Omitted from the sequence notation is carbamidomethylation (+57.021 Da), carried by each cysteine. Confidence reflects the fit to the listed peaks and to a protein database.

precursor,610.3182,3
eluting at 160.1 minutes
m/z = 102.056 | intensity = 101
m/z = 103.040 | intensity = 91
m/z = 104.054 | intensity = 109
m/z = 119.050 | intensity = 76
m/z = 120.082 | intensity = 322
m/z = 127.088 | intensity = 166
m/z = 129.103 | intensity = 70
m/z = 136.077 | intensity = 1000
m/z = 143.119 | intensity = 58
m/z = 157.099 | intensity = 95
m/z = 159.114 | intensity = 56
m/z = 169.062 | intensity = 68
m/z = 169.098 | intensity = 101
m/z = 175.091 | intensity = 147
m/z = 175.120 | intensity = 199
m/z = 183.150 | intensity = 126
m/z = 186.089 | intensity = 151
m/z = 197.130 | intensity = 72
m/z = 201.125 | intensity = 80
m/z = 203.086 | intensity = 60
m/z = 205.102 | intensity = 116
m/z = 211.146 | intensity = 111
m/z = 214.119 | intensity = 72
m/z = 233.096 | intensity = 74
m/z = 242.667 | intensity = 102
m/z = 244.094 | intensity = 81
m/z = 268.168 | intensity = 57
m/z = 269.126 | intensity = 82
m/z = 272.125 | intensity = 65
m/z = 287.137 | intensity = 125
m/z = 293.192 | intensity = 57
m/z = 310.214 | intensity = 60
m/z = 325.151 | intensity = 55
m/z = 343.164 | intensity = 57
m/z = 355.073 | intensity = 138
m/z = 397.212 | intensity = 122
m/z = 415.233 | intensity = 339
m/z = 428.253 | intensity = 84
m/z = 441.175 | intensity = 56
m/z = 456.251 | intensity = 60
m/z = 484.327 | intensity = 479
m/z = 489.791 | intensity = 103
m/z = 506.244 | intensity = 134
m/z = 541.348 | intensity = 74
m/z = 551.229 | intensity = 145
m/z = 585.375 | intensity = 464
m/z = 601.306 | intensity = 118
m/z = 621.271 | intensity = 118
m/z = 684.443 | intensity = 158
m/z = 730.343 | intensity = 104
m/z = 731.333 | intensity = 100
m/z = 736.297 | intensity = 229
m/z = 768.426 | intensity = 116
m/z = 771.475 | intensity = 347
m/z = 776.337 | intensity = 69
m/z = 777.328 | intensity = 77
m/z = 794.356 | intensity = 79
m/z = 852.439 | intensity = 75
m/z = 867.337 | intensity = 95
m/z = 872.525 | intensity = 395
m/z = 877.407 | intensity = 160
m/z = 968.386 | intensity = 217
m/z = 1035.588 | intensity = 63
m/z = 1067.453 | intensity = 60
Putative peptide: ANTMVNYYTSVTPVLR
Match confidence: 0.99
Precursor error: +7.6 ppm; Cleavages seen: 9 of 15; Organism: Homo sapiens; Measured neutral mass: 1827.933 Da
Annotation:
ion	m/z
immonium M	104.054
immonium Y	136.077
b2-NH3	169.062
y1	175.120
b2	186.089
int(PV)	197.130
int(VT)	201.125
int(TM-CO)	205.102
int(VN)	214.119
int(TM)	233.096
y4++	242.667
b3-H2O	269.126
b3	287.137
y5++	293.192
int(PVL)	310.214
y8-NH3++	428.253
y4	484.327
y5	585.375
y6	684.443
y7	771.475
b7-H2O	776.337
b7-NH3	777.328
b7	794.356
y8	872.525
y9	1035.588

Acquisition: Sample species: Homo sapiens. Sample details: method: Q Exactive, LC-MS/MS. For these spectra the fragmentation method was HCD.